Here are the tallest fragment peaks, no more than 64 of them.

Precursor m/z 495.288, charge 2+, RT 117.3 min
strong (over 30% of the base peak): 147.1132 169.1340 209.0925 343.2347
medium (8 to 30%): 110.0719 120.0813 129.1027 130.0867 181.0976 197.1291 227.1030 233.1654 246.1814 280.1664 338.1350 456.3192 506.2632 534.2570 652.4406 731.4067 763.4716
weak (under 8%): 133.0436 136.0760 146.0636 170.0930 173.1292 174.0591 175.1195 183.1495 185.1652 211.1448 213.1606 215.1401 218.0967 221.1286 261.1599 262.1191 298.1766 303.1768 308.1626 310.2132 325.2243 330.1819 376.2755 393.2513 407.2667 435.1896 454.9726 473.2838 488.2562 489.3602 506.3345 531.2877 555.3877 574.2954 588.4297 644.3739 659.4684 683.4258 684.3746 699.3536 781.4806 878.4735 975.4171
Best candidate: [Gln->pyro-Glu]-QPEPVIPVK
Confidence: 99%
Modifications: cyclisation to pyroglutamate on the N-terminus; Formula: C47H76N10O13; Explained intensity: 70%; Precursor neutral mass: 988.561 Da
Matched peaks: 129.1027 -> y1-H2O; 130.0867 -> y1-NH3; 147.1132 -> y1; 169.1340 -> int(PV-CO); 181.0976 -> a2; 183.1495 -> int(IP-CO); 185.1652 -> int(VI-CO); 197.1291 -> int(PV); 209.0925 -> b2; 211.1448 -> int(IP); 213.1606 -> int(VI); 227.1030 -> int(PE); 246.1814 -> y2; 310.2132 -> int(PVI); 325.2243 -> y3-H2O; 338.1350 -> b3; 343.2347 -> y3; 407.2667 -> int(PVIP); 435.1896 -> b4; 456.3192 -> y4; 506.2632 -> a5; 506.3345 -> int(PVIPV); 534.2570 -> b5; 555.3877 -> y5; 652.4406 -> y6; 763.4716 -> y7-H2O; 781.4806 -> y7

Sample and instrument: The analysed material came from Homo sapiens. Sample conditions: strain: HEK293T; material: cells; method: Q Exactive, data-dependent MS/MS. Peptides were generated by digestion with trypsin. The experiment used HCD for fragmentation.